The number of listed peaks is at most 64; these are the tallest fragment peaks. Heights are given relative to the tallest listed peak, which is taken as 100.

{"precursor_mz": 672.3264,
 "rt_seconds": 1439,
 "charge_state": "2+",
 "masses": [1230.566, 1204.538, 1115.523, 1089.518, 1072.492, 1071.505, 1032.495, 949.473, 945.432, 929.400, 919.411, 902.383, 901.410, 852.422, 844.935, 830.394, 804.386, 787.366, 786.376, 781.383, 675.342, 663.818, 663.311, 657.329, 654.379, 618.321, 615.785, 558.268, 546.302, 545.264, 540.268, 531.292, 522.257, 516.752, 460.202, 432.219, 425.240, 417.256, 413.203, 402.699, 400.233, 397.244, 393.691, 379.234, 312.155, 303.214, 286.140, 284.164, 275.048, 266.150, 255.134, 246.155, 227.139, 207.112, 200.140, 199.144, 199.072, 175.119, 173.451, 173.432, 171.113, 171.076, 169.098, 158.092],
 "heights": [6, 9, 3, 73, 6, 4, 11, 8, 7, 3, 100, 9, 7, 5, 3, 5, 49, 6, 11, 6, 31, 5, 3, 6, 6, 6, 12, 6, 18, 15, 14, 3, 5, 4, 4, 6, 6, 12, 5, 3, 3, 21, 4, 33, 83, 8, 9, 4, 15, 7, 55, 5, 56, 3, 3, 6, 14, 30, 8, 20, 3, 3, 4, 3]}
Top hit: (+26.02)-LDGLDEEENKR
Estimated probability: 75%
Lower-ranked matches: another sequence or form [25%]
Measured neutral mass: 1342.638 Da
Labelled peaks:
y1: 175.119
y2: 303.214
y3: 417.256
y4: 546.302
y5: 675.342
y6: 804.386
y6^2: 402.699
y7: 919.411
y8: 1032.495
y8^2: 516.752
y9: 1089.518
y9^2: 545.264
y10: 1204.538
b2: 255.134
b3: 312.155
b4: 425.240
b5: 540.268
y1-NH3: 158.092
y3-NH3: 400.233
y5-H2O: 657.329
y6-H2O: 786.376
y6-NH3: 787.366
y6-H2O^2: 393.691
y7-H2O: 901.410
y7-NH3: 902.383
y9-H2O: 1071.505
y9-NH3: 1072.492
b5-H2O: 522.257
a2: 227.139
a3: 284.164
a4: 397.244
precursor-NH3^2: 663.818
GL internal: 171.113
DGL internal: 286.140

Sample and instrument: Organism(s): Clostridioides difficile 630. Recorded for this sample: strain: 630; material: cell lysate; extract: RNA-bait pull-down eluate (streptavidin beads). Protease used: trypsin. The fragmentation method was HCD, and the measurements were made on Orbitrap Fusion.